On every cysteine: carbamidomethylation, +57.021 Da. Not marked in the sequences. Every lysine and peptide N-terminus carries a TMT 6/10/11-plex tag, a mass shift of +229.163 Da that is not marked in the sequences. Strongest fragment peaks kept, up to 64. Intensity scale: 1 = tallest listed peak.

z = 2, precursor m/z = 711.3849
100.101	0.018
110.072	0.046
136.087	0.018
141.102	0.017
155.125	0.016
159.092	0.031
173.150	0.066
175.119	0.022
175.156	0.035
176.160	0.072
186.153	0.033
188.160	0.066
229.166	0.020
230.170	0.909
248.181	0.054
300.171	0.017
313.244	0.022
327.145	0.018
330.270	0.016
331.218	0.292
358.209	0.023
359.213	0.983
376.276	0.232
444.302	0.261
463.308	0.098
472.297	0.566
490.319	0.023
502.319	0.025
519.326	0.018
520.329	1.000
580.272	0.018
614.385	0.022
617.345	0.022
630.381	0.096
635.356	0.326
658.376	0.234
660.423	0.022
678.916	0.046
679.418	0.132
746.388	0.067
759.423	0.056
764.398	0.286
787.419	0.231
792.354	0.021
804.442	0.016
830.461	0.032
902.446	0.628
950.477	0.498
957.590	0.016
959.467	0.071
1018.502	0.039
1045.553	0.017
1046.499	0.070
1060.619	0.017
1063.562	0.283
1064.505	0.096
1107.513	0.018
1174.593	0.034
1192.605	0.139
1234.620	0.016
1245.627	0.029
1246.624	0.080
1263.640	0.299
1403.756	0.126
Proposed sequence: EIWEDGSK (99%)
Modifications: only the fixed ones | Monoisotopic mass: 1420.7604 Da | Precursor mass error: -3.6 ppm | Explained intensity: 80% | Bond coverage: 7 of 7 | Order taken from the database: none
What each peak is: 159.092 -> immonium W, 230.170 -> whole tag, 300.171 -> int IW, 331.218 -> a1, 359.213 -> b1, 376.276 -> y1, 444.302 -> a2, 463.308 -> y2, 472.297 -> b2, 502.319 -> y3-H2O, 520.329 -> y3, 617.345 -> y4-H2O, 630.381 -> a3, 635.356 -> y4, 658.376 -> b3, 746.388 -> y5-H2O, 759.423 -> a4, 764.398 -> y5, 787.419 -> b4, 902.446 -> b5, 950.477 -> y6, 959.467 -> b6, 1018.502 -> a7, 1045.553 -> y7-H2O, 1046.499 -> b7, 1063.562 -> y7

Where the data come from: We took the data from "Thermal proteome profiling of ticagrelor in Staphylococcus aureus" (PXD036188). The sample originates from Staphylococcus aureus. The sample: tmt mix: ticagrelor doses and temperatures (2D thermal proteome profiling). Digest: trypsin. The instrument in this experiment was Q Exactive.